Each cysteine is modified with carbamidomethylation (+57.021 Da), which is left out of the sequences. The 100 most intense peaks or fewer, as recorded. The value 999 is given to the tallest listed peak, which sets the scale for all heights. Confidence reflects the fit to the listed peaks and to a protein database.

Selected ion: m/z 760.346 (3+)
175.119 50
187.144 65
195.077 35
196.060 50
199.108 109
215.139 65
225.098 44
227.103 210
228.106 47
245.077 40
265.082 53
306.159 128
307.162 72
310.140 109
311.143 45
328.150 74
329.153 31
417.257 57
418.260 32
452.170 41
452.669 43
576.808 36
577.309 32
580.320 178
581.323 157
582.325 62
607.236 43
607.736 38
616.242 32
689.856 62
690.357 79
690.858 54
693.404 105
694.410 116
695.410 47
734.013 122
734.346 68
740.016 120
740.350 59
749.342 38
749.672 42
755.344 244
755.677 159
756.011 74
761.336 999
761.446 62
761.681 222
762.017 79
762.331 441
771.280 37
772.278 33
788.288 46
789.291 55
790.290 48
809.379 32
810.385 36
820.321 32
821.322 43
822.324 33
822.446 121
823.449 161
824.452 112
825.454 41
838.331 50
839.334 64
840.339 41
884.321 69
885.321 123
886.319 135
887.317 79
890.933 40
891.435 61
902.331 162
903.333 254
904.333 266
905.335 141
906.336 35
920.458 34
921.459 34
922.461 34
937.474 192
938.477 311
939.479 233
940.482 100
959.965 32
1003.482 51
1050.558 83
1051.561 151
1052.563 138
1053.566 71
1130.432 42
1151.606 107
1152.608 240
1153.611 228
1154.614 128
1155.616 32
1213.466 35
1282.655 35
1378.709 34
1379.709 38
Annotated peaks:
y3: 417.257
y4: 580.320
y5: 693.404
y6: 822.446
y7: 937.474
y8: 1050.558
y9: 1151.606
b7: 788.288
b8: 902.331
b8-CH4SO: 838.331
b8-H2O: 884.321
PET-H2O internal: 310.140
PET internal: 328.150
PET-H2O internal M+1: 311.143
PET internal M+1: 329.153
y3 M+1: 418.260
Assignment: EM(ox)SHSAENPETLDEIYNRK
Probability correct: 0.99
Mods: oxidation on M2
Calculated monoisotopic mass: 2278.0172 Da
Bonds covered: 9 of 18
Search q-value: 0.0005
From protein: Serine-protein kinase ATM (ATM, Q13315)
Precursor neutral mass: 2278.016 Da
Stretches of unproven order: E1-E7, P9-E10, N17-K19

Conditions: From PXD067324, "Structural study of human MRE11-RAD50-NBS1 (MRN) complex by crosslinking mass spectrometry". Material from Homo sapiens was analysed. Recorded for this sample: material: purified recombinant MRN complex with ATM and DNA; strain: Expi293F (expression host); treatment: BS3 crosslinking with 80 bp dsDNA, ATP and ATM; extract: in-gel trypsin digest. The protein sample was treated with trypsin for digestion. Which instrument? Orbitrap Exploris 480. Fragment m/z values are singly charged equivalents where a charge could be assigned, and as recorded otherwise.